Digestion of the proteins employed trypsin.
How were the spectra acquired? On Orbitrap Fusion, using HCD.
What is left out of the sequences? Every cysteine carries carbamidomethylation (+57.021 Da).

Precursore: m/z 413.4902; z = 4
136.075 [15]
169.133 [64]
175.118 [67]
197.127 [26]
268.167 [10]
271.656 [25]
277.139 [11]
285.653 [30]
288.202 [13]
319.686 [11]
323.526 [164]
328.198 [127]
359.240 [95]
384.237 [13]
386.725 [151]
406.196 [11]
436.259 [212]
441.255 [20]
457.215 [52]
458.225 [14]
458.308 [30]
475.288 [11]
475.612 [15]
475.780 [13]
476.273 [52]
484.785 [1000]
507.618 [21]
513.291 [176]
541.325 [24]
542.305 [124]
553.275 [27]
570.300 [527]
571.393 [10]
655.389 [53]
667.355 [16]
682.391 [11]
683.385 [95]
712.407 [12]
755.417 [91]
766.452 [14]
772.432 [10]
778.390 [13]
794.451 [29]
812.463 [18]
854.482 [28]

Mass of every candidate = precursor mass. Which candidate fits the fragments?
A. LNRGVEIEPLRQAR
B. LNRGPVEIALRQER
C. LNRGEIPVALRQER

C
Matched ions (b and y): 6 for A, 8 for B and 15 for C.

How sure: very high
Peak identities:
* 175.118 = y1
* 772.432 = y6
* 386.725 = y6++
* 436.259 = y7++
* 484.785 = y8++
* 323.526 = y8+++
* 541.325 = y9++
* 712.407 = y12++
* 513.291 = y13+++
* 384.237 = b3
* 441.255 = b4
* 570.300 = b5
* 285.653 = b5++
* 683.385 = b6
* 475.780 = b9++
* 755.417 = y6-NH3
* 854.482 = y7-NH3
* 476.273 = y8-NH3++
* 553.275 = b5-NH3
* 277.139 = b5-NH3++
* 542.305 = a5
* 655.389 = a6
* 169.133 = internal-PV-CO
* 197.127 = internal-PV
* 268.167 = internal-PVA
* 457.215 = internal-NRGE